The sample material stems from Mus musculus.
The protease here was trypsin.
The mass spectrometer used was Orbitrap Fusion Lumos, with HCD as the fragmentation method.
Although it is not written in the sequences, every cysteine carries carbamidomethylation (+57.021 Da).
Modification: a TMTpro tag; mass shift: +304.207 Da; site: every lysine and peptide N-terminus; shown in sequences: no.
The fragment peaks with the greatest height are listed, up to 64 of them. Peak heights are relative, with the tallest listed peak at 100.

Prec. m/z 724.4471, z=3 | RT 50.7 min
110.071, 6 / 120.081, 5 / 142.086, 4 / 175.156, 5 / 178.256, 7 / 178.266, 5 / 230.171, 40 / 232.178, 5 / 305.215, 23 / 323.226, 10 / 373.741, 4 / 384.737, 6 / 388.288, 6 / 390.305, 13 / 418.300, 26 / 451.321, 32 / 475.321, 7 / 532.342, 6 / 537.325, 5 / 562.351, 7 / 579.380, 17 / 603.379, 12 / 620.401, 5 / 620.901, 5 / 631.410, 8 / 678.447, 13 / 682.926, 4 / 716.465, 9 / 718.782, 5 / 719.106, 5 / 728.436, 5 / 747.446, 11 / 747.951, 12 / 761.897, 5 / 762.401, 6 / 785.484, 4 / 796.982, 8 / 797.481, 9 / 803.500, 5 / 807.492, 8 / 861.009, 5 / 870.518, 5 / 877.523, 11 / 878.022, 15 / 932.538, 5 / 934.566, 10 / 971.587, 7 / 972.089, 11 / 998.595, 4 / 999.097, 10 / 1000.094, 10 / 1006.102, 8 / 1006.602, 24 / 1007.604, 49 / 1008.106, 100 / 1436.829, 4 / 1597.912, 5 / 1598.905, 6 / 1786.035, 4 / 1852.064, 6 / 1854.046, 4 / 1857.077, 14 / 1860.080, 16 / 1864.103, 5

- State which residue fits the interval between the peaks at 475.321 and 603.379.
  They sit 128.058 apart, and that matches glutamine (Q) (residue mass 128.059).

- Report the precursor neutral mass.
  Multiplying (m/z − 1.00728) by 3 gives a neutral mass of 2170.319 Da.

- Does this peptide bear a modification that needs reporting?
  Negative.

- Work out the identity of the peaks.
  305.215,cleaved tag
390.305,a1
418.300,b1
451.321,y1
475.321,b2
562.351,y2-NH3
579.380,y2
603.379,b3
620.401,y5++
620.901,y5++ iso1
678.447,y3
682.926,b7++
716.465,b4
728.436,y7++
747.446,b8++
747.951,b8++ iso1
785.484,b5-H2O
796.982,b9++
797.481,b9++ iso1
803.500,b5
807.492,y4
861.009,b10++
877.523,y10++
878.022,y10++ iso1
932.538,b6

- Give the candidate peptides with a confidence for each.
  {"IGQLSEKEVQK": "confident, 99%"}